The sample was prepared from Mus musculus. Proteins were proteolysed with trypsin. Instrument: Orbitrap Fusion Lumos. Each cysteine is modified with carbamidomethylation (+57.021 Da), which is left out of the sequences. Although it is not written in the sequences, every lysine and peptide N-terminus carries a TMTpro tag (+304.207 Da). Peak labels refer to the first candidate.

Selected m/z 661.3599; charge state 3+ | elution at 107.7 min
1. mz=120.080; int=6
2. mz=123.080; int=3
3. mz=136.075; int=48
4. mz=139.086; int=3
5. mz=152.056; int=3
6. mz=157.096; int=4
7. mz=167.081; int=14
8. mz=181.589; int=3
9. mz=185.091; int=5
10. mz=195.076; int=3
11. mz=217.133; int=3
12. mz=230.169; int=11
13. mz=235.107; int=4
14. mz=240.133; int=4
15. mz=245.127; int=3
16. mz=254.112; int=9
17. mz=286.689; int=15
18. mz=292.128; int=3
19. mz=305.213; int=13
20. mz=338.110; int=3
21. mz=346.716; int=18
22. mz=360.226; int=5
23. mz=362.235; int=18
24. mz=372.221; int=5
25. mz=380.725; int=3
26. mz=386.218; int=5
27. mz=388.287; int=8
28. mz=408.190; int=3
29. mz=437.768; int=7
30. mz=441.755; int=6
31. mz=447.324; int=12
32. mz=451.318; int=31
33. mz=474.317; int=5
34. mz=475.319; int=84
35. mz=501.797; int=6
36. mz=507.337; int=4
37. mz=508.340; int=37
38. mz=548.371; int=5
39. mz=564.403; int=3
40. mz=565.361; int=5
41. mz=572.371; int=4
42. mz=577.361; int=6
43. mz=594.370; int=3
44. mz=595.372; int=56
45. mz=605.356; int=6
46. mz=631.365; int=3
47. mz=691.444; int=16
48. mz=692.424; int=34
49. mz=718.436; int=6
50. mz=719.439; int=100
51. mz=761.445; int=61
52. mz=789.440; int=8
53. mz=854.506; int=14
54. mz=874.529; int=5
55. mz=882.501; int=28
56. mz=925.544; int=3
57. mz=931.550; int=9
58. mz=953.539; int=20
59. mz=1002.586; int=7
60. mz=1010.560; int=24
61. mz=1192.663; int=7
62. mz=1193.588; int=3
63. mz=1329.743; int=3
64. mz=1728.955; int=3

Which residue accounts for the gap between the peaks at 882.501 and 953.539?
The gap comes to 71.038. The residue that fits is alanine (A), residue mass 71.037.

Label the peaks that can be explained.
  451.318 y1
  508.340 y2
  595.372 y3
  692.424 y4
  346.716 y4 2+
  362.235 b1
  475.319 b2
  572.371 b3
  719.439 b4
  882.501 b5
  953.539 b6
  1010.560 b7
  577.361 y3-H2O
  761.445 y5-H3PO4
  874.529 y6-H3PO4
  437.768 y6-H3PO4 2+
  931.550 y7-H3PO4
  1002.586 y8-H3PO4
  501.797 y8-H3PO4 2+
  1192.663 b9-H3PO4
  447.324 a2
  691.444 a4
  854.506 a5
  925.544 a6
  157.096 int(PS-CO)
  167.081 int(PS-H2O)
  185.091 int(PS)
  217.133 int(PF-CO)
  235.107 int(YA)
  245.127 int(PF)
  292.128 int(YAG)
  338.110 int(GLS[+79.9663])
  408.190 int(PFY)
  120.080 Imm-F
  136.075 Imm-Y
  305.213 whole tag

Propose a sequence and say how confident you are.
- GLPFYAGLS[+79.9663]PSGK (prob. 0.99)

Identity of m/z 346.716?
Peak m/z 346.716 -> y4 2+: the last 4 residues (PSGK), charge 2+.

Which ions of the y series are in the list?
y1, y2, y3 and y4.

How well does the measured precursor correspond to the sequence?
That is an error of +0.4 ppm, since the calculated m/z is 661.3596.

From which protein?
MAX gene-associated protein (Mga, A2AWL7), residues 1442 to 1454.